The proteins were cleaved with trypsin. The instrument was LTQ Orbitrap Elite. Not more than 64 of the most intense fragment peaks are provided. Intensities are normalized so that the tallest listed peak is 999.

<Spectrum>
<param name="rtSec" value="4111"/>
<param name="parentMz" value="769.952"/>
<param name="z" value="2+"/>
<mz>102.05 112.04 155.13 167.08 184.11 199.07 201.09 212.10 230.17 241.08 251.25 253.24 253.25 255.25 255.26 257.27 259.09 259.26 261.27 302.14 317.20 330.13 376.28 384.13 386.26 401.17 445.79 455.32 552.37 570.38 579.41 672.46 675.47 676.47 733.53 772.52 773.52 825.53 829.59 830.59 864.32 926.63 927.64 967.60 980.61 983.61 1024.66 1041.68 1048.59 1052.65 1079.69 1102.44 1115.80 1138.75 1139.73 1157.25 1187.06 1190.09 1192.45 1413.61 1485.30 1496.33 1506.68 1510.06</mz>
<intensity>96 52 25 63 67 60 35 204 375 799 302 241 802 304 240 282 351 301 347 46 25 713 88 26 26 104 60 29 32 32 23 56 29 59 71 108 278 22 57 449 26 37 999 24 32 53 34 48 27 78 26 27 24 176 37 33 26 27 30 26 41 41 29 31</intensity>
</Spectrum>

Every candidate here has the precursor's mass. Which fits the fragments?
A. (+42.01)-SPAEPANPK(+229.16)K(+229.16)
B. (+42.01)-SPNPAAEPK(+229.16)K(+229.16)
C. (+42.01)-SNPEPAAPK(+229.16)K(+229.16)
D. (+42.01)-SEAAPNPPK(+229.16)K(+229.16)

Select D ((+42.01)-SEAAPNPPK(+229.16)K(+229.16)). In terms of matched b and y ions, the counts are 3 for A, 3 for B, 3 for C and 9 for D.

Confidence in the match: 99%
Assigned peaks:
| m/z | ion |
|---|---|
| 376.28 | y1+ |
| 733.53 | y2+ |
| 830.59 | y3+ |
| 927.64 | y4+ |
| 1041.68 | y5+ |
| 1138.75 | y6+ |
| 259.09 | b2+ |
| 330.13 | b3+ |
| 401.17 | b4+ |
| 1024.66 | y5-NH3+ |
| 241.08 | b2-H2O+ |
| 102.05 | a1+ |
| 302.14 | a3+ |
| 184.11 | PN-CO internal |
| 201.09 | EA internal |
| 212.10 | PN internal |
| 455.32 | PK(+229.16) internal |
| 552.37 | PPK(+229.16) internal |
| 230.17 | whole tag |